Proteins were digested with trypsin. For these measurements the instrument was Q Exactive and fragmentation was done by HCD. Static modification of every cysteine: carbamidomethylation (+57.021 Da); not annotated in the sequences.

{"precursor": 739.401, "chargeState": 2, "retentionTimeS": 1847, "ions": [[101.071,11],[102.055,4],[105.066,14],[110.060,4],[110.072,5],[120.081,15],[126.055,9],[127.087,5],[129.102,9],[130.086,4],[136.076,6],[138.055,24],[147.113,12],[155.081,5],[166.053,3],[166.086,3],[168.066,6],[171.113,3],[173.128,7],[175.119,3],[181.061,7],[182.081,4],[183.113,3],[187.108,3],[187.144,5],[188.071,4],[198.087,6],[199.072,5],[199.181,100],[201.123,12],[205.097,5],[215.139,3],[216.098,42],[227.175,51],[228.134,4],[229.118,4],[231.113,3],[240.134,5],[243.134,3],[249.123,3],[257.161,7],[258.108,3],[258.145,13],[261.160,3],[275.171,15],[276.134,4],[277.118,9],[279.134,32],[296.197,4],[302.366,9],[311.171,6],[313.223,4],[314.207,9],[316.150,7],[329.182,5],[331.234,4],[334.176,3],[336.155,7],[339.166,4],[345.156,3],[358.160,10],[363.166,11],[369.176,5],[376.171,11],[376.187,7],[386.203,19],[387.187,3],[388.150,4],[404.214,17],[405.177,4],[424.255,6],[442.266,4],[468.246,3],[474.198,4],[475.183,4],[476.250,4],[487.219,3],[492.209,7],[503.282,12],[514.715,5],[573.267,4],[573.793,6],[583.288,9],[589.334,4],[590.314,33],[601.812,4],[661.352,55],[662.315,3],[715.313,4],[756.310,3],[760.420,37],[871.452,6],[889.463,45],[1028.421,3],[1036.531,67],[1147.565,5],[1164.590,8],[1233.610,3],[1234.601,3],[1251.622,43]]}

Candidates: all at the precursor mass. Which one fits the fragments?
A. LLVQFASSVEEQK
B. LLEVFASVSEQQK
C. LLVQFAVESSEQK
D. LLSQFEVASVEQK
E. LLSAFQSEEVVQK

D fits best.

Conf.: 0.99
What each peak is: {"y1+": 147.113, "y2+": 275.171, "y3+": 404.214, "y4+": 503.282, "y5+": 590.314, "y6+": 661.352, "y7+": 760.420, "y8+": 889.463, "y9+": 1036.531, "y10+": 1164.590, "y11+": 1251.622, "b2+": 227.175, "b3+": 314.207, "b4+": 442.266, "b5+": 589.334, "y1-H2O+": 129.102, "y1-NH3+": 130.086, "y2-H2O+": 257.161, "y2-NH3+": 258.145, "y3-H2O+": 386.203, "y3-NH3+": 387.187, "y10-NH3+": 1147.565, "y10-H2O++": 573.793, "y11-H2O+": 1233.610, "y11-NH3+": 1234.601, "b3-H2O+": 296.197, "b4-H2O+": 424.255, "b8-NH3+": 871.452, "a2+": 199.181, "int VA": 171.113, "int LS-CO": 173.128, "int LS-H2O": 183.113, "int SV": 187.108, "int SQ-H2O": 198.087, "int LS": 201.123, "int SQ": 216.098, "int EV": 229.118, "int FE-CO": 249.123, "int EQ": 258.108, "int QF": 276.134, "int FE": 277.118, "int LSQ-H2O": 311.171, "int SVE": 316.150, "int LSQ": 329.182, "int SQF-H2O": 345.156, "int SQF": 363.166, "int FEV": 376.187, "int QFE": 405.177, "int LSQF": 476.250, "int SQFE": 492.209, "immonium Q": 101.071, "immonium E": 102.055, "immonium F": 120.081}